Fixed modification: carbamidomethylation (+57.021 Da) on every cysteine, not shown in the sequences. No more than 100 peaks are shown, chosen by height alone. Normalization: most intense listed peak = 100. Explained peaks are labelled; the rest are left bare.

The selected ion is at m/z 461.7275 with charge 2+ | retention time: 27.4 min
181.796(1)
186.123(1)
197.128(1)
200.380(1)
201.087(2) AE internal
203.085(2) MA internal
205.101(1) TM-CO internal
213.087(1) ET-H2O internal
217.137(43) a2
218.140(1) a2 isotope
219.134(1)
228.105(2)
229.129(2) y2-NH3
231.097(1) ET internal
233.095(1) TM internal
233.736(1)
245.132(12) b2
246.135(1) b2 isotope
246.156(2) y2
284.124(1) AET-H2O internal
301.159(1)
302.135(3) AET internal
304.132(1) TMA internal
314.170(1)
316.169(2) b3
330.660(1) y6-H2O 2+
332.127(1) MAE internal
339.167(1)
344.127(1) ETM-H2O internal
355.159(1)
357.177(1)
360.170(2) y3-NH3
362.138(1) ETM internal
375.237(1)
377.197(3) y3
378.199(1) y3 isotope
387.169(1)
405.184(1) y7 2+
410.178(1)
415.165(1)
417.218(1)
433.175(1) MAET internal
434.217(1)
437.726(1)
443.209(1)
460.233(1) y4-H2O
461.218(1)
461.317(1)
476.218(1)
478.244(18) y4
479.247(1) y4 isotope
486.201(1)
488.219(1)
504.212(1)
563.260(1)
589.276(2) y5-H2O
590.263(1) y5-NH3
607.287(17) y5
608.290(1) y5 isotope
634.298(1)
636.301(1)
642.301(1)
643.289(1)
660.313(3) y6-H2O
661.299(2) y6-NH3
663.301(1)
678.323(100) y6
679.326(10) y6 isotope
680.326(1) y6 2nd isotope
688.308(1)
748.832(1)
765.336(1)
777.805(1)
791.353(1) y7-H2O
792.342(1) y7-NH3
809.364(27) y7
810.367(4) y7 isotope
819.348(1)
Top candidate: LMAETMAR
Est. probability: 99%
Elemental formula: C37H67N11O12S2
Calculated mass: 921.4412 Da
Mass error: -0.8 ppm
Intensity explained: 95%
Bond coverage: 6 of 7
Neutral mass: 921.440 Da
Order taken from the database: A7-R8

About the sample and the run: Sample species: Thermochaetoides thermophila. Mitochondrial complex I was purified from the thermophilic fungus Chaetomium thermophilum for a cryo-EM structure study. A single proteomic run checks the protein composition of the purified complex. Conditions of this sample: material: purified mitochondrial complex I. Digestion of the proteins employed trypsin. Instrument = Orbitrap Fusion Lumos; fragmentation = HCD.